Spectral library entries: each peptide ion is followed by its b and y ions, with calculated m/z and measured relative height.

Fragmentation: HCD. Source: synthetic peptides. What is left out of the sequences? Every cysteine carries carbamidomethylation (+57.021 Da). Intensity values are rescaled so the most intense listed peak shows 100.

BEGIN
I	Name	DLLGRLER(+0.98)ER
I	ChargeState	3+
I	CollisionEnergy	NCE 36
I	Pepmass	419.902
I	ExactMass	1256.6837
|mass/charge|norm. int.|Annotation|
|---:|---:|---:|
|703.373|12|y5|
|590.289|7|y4|
|555.325|2|b5|
|515.294|89|y8 2+|
|461.247|10|y3|
|458.752|55|y7 2+|
|304.162|22|y2|
|229.118|39|b2|
|175.119|100|y1|
END

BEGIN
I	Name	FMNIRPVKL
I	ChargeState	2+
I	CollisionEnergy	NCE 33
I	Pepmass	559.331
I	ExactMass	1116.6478
|mass/charge|norm. int.|Annotation|
|---:|---:|---:|
|986.560|11|b8|
|970.587|31|y8|
|858.465|24|b7|
|839.546|100|y7|
|759.397|2|b6|
|725.503|17|y6|
|662.344|14|b5|
|612.419|17|y5|
|506.243|1|b4|
|493.784|1|b8 2+|
|485.797|11|y8 2+|
|456.318|8|y4|
|420.277|2|y7 2+|
|393.159|11|b3|
|331.676|2|b5 2+|
|279.116|18|b2|
|260.197|20|y2|
|132.102|6|y1|
END

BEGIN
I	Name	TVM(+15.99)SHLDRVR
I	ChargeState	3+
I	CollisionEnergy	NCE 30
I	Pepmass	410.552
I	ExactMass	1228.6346
|mass/charge|norm. int.|Annotation|
|---:|---:|---:|
|658.399|2|y5|
|564.801|15|y9 2+|
|545.315|2|y4|
|515.267|100|y8 2+|
|441.749|50|y7 2+|
|430.288|17|y3|
|398.233|13|y6 2+|
|329.703|6|y5 2+|
|274.187|4|y2|
|215.648|4|y3 2+|
|201.123|17|b2|
|175.119|15|y1|
END

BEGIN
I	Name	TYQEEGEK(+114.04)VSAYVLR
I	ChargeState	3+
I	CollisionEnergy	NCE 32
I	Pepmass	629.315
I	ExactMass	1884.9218
|mass/charge|norm. int.|Annotation|
|---:|---:|---:|
|1364.717|4|y11|
|1235.674|6|y10|
|1178.653|2|y9|
|1079.464|2|b8|
|1049.610|9|y8|
|892.944|2|y14 2+|
|837.326|3|b7|
|811.413|1|y13 2+|
|807.472|38|y7|
|747.383|2|y12 2+|
|708.404|100|y6|
|682.862|2|y11 2+|
|651.262|2|b5|
|621.372|23|y5|
|618.341|2|y10 2+|
|589.830|1|y9 2+|
|550.335|22|y4|
|540.236|3|b8 2+|
|525.309|5|y8 2+|
|522.219|3|b4|
|393.177|4|b3|
|387.271|10|y3|
|288.203|7|y2|
|275.671|1|y4 2+|
|265.118|12|b2|
|175.119|8|y1|
END

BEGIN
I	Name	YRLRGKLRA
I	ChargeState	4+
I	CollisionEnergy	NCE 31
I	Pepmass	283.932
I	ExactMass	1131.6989
|mass/charge|norm. int.|Annotation|
|---:|---:|---:|
|544.357|16|y5|
|407.275|15|y7 2+|
|387.740|21|b6 2+|
|359.240|72|y3|
|323.886|19|y8 3+|
|323.693|26|b5 2+|
|320.172|27|b2|
|295.182|33|b4 2+|
|246.156|100|y2|
END

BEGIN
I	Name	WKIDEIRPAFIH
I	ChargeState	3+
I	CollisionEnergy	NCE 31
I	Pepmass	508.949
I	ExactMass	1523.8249
|mass/charge|norm. int.|Annotation|
|---:|---:|---:|
|1256.679|2|b10|
|1097.574|7|y9|
|982.547|4|y8|
|853.504|4|y7|
|740.420|3|y6|
|685.385|2|b11 2+|
|669.880|27|y11 2+|
|628.843|6|b10 2+|
|605.833|86|y10 2+|
|584.319|8|y5|
|555.309|2|b9 2+|
|549.291|23|y9 2+|
|491.777|9|y8 2+|
|487.266|2|y4|
|428.266|5|b3|
|427.256|17|y7 2+|
|416.229|1|y3|
|370.714|2|y6 2+|
|315.182|7|b2|
|269.161|10|y2|
|156.077|100|y1|
END

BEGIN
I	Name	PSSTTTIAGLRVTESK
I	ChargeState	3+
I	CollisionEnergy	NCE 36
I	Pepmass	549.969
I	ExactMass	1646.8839
|mass/charge|norm. int.|Annotation|
|---:|---:|---:|
|1275.727|12|y12|
|1174.679|24|y11|
|1073.631|33|y10|
|960.547|100|y9|
|889.510|41|y8|
|775.923|20|y15 2+|
|732.407|14|y14 2+|
|719.405|6|y6|
|688.891|15|y13 2+|
|638.367|17|y12 2+|
|587.843|5|y11 2+|
|480.777|5|y9 2+|
|464.235|5|y4|
|373.172|15|b4|
|272.124|12|b3|
|234.145|44|y2|
|185.092|41|b2|
|147.113|31|y1|
END

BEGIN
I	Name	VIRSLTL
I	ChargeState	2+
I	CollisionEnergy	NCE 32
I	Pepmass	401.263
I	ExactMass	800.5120
|mass/charge|norm. int.|Annotation|
|---:|---:|---:|
|702.451|41|y6|
|670.425|63|b6|
|589.367|66|y5|
|569.377|100|b5|
|456.293|43|b4|
|369.261|18|b3|
|335.716|10|b6 2+|
|233.150|42|y2|
|213.160|5|b2|
|132.102|88|y1|
END

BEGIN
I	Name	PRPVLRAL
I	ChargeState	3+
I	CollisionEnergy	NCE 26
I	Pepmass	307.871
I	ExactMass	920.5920
|mass/charge|norm. int.|Annotation|
|---:|---:|---:|
|668.445|25|y6|
|571.393|42|y5|
|563.366|2|b5|
|472.324|100|y4|
|450.282|22|b4|
|412.777|66|y7 2+|
|395.756|3|b7 2+|
|360.237|23|b6 2+|
|359.240|43|y3|
|351.214|6|b3|
|334.726|26|y6 2+|
|254.161|59|b2|
|236.666|1|y4 2+|
|225.645|4|b4 2+|
|203.139|4|y2|
|176.111|2|b3 2+|
|132.102|4|y1|
|127.584|6|b2 2+|
END

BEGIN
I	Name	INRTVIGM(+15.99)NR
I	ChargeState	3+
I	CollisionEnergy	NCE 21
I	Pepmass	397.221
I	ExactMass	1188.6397
|mass/charge|norm. int.|Annotation|
|---:|---:|---:|
|697.436|8|b6|
|606.303|45|y5|
|584.352|81|b5|
|538.785|98|y9 2+|
|493.219|100|y4|
|485.283|9|b4|
|481.764|12|y8 2+|
|436.197|9|y3|
|384.235|3|b3|
|349.221|4|b6 2+|
|303.655|27|y5 2+|
|292.679|15|b5 2+|
|289.162|3|y2|
|247.113|8|y4 2+|
|243.145|5|b4 2+|
END

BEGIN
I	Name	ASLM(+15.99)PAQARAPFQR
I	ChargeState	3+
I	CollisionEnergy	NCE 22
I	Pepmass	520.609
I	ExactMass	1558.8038
|mass/charge|norm. int.|Annotation|
|---:|---:|---:|
|744.891|2|y13 2+|
|701.375|11|y12 2+|
|644.833|33|y11 2+|
|571.315|100|y10 2+|
|522.789|1|y9 2+|
|419.196|11|b4|
|272.160|5|b3|
|159.076|3|b2|
END

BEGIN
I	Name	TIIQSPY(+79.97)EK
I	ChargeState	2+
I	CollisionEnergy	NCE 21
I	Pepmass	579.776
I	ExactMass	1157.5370
|mass/charge|norm. int.|Annotation|
|---:|---:|---:|
|1012.439|2|b8|
|944.412|87|y7|
|831.328|12|y6|
|703.270|70|y5|
|616.238|24|y4|
|543.314|10|b5|
|529.252|4|y8 2+|
|472.710|100|y7 2+|
|456.282|17|b4|
|416.168|4|y6 2+|
|328.223|24|b3|
|215.139|67|b2|
|147.113|2|y1|
END

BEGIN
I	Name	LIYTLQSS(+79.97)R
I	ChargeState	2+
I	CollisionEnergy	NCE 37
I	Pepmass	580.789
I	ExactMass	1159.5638
|mass/charge|norm. int.|Annotation|
|---:|---:|---:|
|934.403|39|y7|
|771.340|34|y6|
|670.292|24|y5|
|491.286|4|b4|
|390.239|3|b3|
|342.117|4|y2|
|227.175|100|b2|
|175.119|36|y1|
END

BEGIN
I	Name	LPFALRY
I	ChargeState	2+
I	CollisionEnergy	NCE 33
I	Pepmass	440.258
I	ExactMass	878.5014
|mass/charge|norm. int.|Annotation|
|---:|---:|---:|
|766.425|37|y6|
|669.372|100|y5|
|522.303|58|y4|
|451.266|11|y3|
|429.250|2|b4|
|383.716|63|y6 2+|
|338.182|3|y2|
|211.144|5|b2|
|182.081|1|y1|
END